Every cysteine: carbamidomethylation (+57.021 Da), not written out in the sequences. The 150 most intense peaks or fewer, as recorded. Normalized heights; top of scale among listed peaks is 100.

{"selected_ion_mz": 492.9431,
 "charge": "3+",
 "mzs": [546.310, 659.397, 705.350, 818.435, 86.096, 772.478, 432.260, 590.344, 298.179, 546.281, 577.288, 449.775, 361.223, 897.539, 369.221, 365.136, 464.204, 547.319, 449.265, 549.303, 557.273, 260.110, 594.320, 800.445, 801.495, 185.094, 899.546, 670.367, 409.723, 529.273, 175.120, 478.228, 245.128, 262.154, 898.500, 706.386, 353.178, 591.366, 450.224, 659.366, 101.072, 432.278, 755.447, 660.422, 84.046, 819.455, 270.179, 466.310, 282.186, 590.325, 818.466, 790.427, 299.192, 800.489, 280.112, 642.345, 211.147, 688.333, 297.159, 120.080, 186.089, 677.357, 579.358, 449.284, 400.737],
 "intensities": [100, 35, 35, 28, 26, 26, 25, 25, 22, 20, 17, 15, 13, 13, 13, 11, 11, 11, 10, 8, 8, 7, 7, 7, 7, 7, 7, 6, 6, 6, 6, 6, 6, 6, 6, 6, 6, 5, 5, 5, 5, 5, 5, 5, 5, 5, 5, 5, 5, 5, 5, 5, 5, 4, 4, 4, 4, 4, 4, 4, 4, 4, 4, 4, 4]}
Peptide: VCFGIQLLNAVSR, probability 99%
Modifications: only the fixed ones
Monoisotopic mass: 1475.7919 Da
Precursor mass error: +10.5 ppm
Cleavages seen: 10 of 12
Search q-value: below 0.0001
Neutral mass: 1475.807 Da
Order not fixed by the main ion series: V1-C2, F3-G4
Assigned peaks: 84.046 -> immonium Q-17, 86.096 -> immonium L/I, 101.072 -> immonium Q, 120.080 -> immonium F, 175.120 -> y1, 186.089 -> internal NA, 245.128 -> y2-17, 260.110 -> b2, 262.154 -> y2, 361.223 -> y3, 365.136 -> internal CFG, 432.260 -> y4, 464.204 -> b4, 529.273 -> y5-17, 546.310 -> y5, 577.288 -> b5, 659.397 -> y6, 677.357 -> a6, 705.350 -> b6, 755.447 -> y7-17, 772.478 -> y7, 818.435 -> b7

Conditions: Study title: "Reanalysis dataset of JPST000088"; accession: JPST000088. Sample species: Homo sapiens. The digestion used trypsin. These spectra were measured on TripleTOF 5600.